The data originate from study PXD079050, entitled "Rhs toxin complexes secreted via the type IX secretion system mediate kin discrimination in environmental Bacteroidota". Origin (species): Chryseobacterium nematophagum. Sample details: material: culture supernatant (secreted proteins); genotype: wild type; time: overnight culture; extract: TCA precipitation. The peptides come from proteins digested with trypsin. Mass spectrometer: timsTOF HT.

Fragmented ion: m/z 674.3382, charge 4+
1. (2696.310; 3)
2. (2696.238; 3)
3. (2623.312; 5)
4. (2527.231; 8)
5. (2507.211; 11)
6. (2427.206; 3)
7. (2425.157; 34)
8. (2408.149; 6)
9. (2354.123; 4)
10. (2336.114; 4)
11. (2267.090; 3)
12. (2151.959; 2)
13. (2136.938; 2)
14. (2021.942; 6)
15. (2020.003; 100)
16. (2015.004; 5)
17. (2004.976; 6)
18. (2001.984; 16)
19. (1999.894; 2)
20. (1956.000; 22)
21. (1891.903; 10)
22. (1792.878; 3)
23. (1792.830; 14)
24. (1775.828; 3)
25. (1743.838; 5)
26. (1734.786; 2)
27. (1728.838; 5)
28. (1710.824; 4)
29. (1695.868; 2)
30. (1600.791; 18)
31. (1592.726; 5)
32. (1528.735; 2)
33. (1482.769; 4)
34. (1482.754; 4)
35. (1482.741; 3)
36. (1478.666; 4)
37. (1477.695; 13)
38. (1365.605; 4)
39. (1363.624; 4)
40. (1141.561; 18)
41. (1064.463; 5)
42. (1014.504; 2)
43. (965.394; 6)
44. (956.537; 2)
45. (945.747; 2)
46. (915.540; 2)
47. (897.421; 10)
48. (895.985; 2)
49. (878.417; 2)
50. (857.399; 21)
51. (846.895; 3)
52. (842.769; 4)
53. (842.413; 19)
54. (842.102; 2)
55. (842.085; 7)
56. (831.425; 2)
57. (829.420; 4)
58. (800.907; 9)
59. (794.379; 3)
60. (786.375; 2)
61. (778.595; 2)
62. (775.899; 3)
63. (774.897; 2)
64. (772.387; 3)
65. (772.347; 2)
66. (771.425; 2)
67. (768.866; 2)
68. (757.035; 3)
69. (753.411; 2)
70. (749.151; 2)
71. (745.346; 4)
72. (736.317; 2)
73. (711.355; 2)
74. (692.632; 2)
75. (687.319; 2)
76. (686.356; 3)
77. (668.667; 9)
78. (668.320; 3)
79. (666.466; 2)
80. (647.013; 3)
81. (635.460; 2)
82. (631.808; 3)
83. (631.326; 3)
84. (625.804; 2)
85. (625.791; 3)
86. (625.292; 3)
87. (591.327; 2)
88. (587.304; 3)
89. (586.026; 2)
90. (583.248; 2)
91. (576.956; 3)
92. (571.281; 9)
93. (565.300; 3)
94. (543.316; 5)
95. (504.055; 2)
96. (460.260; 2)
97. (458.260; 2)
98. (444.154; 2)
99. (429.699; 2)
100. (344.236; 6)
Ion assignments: y7 at 915.540, y9++ +HE at 591.327, y12 +GED at 1482.741, y14 +NF at 1743.838, y17 +ATV at 2015.004, y19 +DH at 2267.090, y20 +S at 2354.123, y21 +A at 2425.157, y22+++ +V at 842.085, y23 +V at 2623.312, y20-H2O at 2336.114, y21-NH3 at 2408.149, y22-NH3 at 2507.211, b20-H2O at 2151.959, y22+++ iso1 at 842.413
Peptide: AVVASDHATVNFGEDHELNYHLKK, probability 0.90
Formula: C119H180N34O38 | Matched intensity: 19% | Backbone bonds with an ion: 10 of 23 | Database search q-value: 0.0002 | From protein: Large ribosomal subunit protein bL21 (rplU, A0A3M7LDR0) | Organism: Chryseobacterium nematophagum | Neutral mass: 2693.324 Da
Likely also present: KVTVDINGKVETDM[+15.9949]YYK (3+, m/z 673.68): b5 at 543.316, y7 at 965.394, y8 at 1064.463, y11 at 1363.624